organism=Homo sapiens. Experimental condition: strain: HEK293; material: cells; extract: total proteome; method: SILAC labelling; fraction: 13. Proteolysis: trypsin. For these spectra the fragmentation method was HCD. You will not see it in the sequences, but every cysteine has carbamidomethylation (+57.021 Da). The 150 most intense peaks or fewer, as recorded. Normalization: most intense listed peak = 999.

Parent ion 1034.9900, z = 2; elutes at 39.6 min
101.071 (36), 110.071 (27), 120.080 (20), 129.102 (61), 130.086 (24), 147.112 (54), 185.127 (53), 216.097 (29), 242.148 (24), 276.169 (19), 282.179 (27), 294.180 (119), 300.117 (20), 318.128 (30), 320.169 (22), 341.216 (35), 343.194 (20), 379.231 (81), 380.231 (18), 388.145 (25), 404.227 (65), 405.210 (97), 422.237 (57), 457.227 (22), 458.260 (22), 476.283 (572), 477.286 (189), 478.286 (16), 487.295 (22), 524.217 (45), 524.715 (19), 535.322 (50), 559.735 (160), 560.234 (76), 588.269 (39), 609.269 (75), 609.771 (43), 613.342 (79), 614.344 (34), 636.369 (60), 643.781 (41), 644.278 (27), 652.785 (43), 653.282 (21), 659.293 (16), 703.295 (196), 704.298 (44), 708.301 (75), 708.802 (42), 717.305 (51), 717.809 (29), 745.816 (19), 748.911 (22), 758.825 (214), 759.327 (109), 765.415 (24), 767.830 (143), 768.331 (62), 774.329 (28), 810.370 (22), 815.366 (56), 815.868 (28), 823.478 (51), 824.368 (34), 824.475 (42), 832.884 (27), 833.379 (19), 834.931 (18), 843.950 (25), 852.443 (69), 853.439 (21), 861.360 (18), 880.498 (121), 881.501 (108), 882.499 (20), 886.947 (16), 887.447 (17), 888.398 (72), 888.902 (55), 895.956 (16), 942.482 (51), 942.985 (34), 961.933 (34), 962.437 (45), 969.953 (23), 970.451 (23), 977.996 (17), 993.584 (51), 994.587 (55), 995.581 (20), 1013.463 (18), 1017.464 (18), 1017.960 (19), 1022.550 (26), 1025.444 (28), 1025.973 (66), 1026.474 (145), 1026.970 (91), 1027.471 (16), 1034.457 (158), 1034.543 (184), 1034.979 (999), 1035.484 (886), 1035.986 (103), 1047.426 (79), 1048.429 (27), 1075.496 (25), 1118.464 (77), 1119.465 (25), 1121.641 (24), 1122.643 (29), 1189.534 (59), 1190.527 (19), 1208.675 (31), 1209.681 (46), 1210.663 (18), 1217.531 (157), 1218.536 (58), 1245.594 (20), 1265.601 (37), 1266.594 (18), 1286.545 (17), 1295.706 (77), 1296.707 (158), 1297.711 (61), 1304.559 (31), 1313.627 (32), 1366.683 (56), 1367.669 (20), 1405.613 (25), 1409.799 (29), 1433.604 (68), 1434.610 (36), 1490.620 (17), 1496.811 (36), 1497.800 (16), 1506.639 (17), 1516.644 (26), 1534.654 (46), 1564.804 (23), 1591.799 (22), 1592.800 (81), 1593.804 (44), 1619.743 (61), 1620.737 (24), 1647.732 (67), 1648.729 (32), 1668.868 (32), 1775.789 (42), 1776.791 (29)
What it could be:
1. RYHMDASGEAVSETLQFK - 99%
Mods: none | Calculated monoisotopic mass: 2067.9684 Da | Precursor neutral mass: 2067.965 Da | Stretches of unproven order: R1-Y2, G8-E9
Fragment assignments: 101.071 = Imm-Q; 110.071 = Imm-H; 120.080 = Imm-F; 129.102 = y1-18; 130.086 = y1-17; 147.112 = y1; 216.097 = internal ASG; 242.148 = internal LQ; 276.169 = y2-18; 294.180 = y2; 300.117 = internal SET-18; 318.128 = internal SET; 320.169 = b2; 343.194 = internal TLQ; 404.227 = y3-18; 405.210 = y3-17; 422.237 = y3; 457.227 = b3; 524.217 = b9(2+); 524.715 = b9(2+) M+1; 535.322 = y4; 559.735 = b10(2+); 560.234 = b10(2+) M+1; 588.269 = b4; 609.269 = b11(2+); 609.771 = b11(2+) M+1; 636.369 = y5; 643.781 = b12-18(2+); 644.278 = b12-18(2+) M+1; 652.785 = b12(2+); 653.282 = b12(2+) M+1; 703.295 = b5; 704.298 = b5 M+1; 708.301 = b13-18(2+); 708.802 = b13-18(2+) M+1; 717.305 = b13(2+); 717.809 = b13(2+) M+1; 758.825 = b14-18(2+); 759.327 = b14-18(2+) M+1; 765.415 = y6; 767.830 = b14(2+); 768.331 = b14(2+) M+1; 774.329 = b6; 815.366 = b15-18(2+); 815.868 = b15-18(2+) M+1; 824.368 = b15(2+); 852.443 = y7; 853.439 = y7 M+1; 861.360 = b7; 888.398 = b16(2+); 888.902 = b16(2+) M+1; 961.933 = b17(2+); 962.437 = b17(2+) M+1; 1022.550 = y9; 1025.973 = precursor-18(2+); 1026.474 = precursor-17(2+); 1026.970 = precursor-17(2+) M+1; 1027.471 = precursor-17(2+) M+2; 1047.426 = b9; 1048.429 = b9 M+1; 1118.464 = b10; 1119.465 = b10 M+1; 1189.534 = a11; 1217.531 = b11; 1218.536 = b11 M+1; 1286.545 = b12-18; 1304.559 = b12; 1366.683 = y13; 1405.613 = a13; 1433.604 = b13; 1434.610 = b13 M+1; 1516.644 = b14-18; 1534.654 = b14; 1619.743 = a15; 1620.737 = a15 M+1; 1647.732 = b15; 1648.729 = b15 M+1; 1775.789 = b16; 1776.791 = b16 M+1